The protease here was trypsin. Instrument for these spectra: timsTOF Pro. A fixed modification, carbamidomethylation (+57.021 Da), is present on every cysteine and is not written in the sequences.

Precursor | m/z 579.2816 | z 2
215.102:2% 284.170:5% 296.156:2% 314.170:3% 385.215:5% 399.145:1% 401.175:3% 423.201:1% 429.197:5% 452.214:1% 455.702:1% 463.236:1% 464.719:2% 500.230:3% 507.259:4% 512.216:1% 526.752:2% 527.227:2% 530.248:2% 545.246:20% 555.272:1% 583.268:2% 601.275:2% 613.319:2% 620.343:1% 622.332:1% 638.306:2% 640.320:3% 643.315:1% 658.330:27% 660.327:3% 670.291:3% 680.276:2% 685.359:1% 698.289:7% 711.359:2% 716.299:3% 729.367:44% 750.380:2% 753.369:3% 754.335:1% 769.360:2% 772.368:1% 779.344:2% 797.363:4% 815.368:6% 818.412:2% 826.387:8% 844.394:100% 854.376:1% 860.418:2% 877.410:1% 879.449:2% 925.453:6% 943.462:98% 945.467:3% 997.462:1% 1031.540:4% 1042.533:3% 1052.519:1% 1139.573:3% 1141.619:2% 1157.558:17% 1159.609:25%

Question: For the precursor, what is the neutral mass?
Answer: (m/z − 1.00728) × 2 = 1156.549 Da.

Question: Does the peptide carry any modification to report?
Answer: No, nothing to report.

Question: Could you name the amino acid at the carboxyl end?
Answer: Lysine, K.

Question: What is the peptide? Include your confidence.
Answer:
#1 DVVDALCTHK	99%

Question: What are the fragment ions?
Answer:
215.102 → b2
284.170 → y2
296.156 → b3-H2O
314.170 → b3
385.215 → y3
399.145 → int(CTH)
429.197 → b4
463.236 → y8-H2O++
500.230 → b5
545.246 → y4
613.319 → b6
640.320 → y5-H2O
658.330 → y5
711.359 → y6-H2O
729.367 → y6
826.387 → y7-H2O
844.394 → y7
925.453 → y8-H2O
943.462 → y8
1042.533 → y9
1157.558 → p

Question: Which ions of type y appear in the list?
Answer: y2, y3, y4, y5, y6, y7, y8 and y9.

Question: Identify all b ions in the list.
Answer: b2, b3, b4, b5 and b6.

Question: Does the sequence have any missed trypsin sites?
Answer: It has none.